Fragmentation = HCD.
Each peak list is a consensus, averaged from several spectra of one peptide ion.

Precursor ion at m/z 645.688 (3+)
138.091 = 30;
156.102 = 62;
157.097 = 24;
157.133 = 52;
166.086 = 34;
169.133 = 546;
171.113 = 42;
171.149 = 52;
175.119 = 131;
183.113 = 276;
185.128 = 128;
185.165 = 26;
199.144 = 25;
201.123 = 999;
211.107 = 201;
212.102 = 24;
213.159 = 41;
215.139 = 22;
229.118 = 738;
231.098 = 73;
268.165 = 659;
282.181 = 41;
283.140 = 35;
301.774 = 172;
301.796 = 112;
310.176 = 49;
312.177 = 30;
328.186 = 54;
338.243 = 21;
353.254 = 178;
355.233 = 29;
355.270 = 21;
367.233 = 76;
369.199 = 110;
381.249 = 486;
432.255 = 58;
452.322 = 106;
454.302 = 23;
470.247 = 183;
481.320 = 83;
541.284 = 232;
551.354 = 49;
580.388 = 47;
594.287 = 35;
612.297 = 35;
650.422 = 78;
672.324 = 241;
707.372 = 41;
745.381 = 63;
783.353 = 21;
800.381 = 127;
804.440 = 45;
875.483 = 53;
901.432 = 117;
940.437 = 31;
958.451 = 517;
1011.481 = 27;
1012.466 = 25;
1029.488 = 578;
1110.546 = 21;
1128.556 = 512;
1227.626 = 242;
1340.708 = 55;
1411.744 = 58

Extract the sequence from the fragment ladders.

The precursor is at m/z 645.688, its charge is 3+, and its neutral mass is 1934.042 Da.

y ions: C-terminus first, starting mass water plus a proton (19.018):
y1 175.119: +156.101 = R
y2 312.177: +137.058 = H
y3 369.199: +57.022 = G
y4 470.247: +101.048 = T
y5 541.284: +71.037 = A
y6 672.324: +131.040 = M
y7 800.381: +128.057 = Q
y8 901.432: +101.051 = T
y9 958.451: +57.019 = G
y10 1029.488: +71.037 = A
y11 1128.556: +99.068 = V
y12 1227.626: +99.070 = V
y13 1340.708: +113.082 = L/I
y14 1411.744: +71.036 = A
Mass difference, last y ion to MH+: 523.31 = a gap of unknown composition

The b series goes from the N-terminus, and its starting value is a proton (1.007):
b2 229.118: +228.111 = perhaps D + L/I, or E + V, or M + P (order unknown)
b3 328.186: +99.068 = V

Across the two ladders, b 328.186 to the complement of y 1411.744: 196.13 = perhaps P + V (order unknown)

These singly charged ions give only part of the sequence: [228.111 Da]V[196.13 Da]ALVVAGTQMATGHR. Any L could be I.

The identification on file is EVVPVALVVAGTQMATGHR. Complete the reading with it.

228.111 = EV (calculated 228.111)
196.13 = PV (calculated 196.121)
Its calculated mass is 1934.041 Da, and the precursor gives 1934.042.

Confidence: 0.99
Peaks accounted for: [(175.119, "y1"), (312.177, "y2"), (369.199, "y3"), (470.247, "y4"), (541.284, "y5"), (672.324, "y6"), (800.381, "y7"), (901.432, "y8"), (958.451, "y9"), (1029.488, "y10"), (1128.556, "y11"), (1227.626, "y12"), (1340.708, "y13"), (1411.744, "y14"), (804.440, "y16^2"), (229.118, "b2"), (328.186, "b3"), (783.353, "y7-17"), (940.437, "y9-18"), (1011.481, "y10-18"), (1012.466, "y10-17"), (1110.546, "y11-18"), (211.107, "b2-18"), (310.176, "b3-18"), (201.123, "a2"), (157.133, "int AL-28"), (171.113, "int VA"), (171.149, "int VV-28"), (185.128, "int AL"), (185.165, "int LV-28"), (199.144, "int VV"), (213.159, "int LV"), (268.165, "int PVA"), (367.233, "int VPVA"), (381.249, "int PVAL")]